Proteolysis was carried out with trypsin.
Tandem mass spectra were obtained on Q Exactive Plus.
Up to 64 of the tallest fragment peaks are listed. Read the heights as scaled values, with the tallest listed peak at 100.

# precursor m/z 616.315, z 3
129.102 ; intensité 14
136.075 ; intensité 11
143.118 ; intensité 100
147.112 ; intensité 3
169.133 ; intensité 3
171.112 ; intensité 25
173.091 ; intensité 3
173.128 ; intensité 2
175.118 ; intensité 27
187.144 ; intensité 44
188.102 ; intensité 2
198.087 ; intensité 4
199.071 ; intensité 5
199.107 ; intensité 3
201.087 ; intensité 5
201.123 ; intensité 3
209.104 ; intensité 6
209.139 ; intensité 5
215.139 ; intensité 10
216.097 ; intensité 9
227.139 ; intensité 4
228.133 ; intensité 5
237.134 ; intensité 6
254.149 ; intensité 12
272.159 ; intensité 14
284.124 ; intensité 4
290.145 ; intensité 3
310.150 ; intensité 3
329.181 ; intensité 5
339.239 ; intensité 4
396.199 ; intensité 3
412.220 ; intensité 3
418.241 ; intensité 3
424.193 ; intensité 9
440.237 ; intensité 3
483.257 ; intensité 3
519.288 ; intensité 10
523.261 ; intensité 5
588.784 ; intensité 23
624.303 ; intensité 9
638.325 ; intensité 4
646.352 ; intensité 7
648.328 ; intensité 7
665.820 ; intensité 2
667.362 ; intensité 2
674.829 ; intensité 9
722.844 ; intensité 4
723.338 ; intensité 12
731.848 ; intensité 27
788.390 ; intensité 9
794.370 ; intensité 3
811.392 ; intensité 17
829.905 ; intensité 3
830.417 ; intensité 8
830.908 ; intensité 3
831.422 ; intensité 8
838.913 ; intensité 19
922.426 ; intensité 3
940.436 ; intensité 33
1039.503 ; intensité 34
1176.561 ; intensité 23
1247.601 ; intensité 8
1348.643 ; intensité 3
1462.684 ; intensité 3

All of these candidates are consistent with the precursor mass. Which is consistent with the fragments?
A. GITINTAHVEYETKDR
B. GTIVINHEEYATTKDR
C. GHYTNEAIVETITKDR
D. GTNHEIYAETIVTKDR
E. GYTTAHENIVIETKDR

The answer is GITINTAHVEYETKDR, option A. b and y ions matched to peaks: 20 for A, 6 for B, 4 for C, 4 for D and 5 for E.

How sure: 99%
Peak assignments: y1 (175.118); y2 (290.145); y3 (418.241); y4 (519.288); y5 (648.328); y6 (811.392); y7 (940.436); y8 (1039.503); y9 (1176.561); y9^2+ (588.784); y10 (1247.601); y10^2+ (624.303); y11 (1348.643); y11^2+ (674.829); y12 (1462.684); y12^2+ (731.848); y13^2+ (788.390); y14^2+ (838.913); b2 (171.112); b3 (272.159); y6-17 (794.370); y7-18 (922.426); y11-18^2+ (665.820); y12-18^2+ (722.844); y12-17^2+ (723.338); y14-18^2+ (829.905); b3-18 (254.149); a2 (143.118); int TA (173.091); int IT-28 (187.144); int NT-28 (188.102); int NT-18 (198.087); int AH (209.104); int HV-28 (209.139); int IT (215.139); int NT (216.097); int IN (228.133); int HV (237.134); int TAH (310.150); int TIN (329.181); int NTAH (424.193); immonium Y (136.075)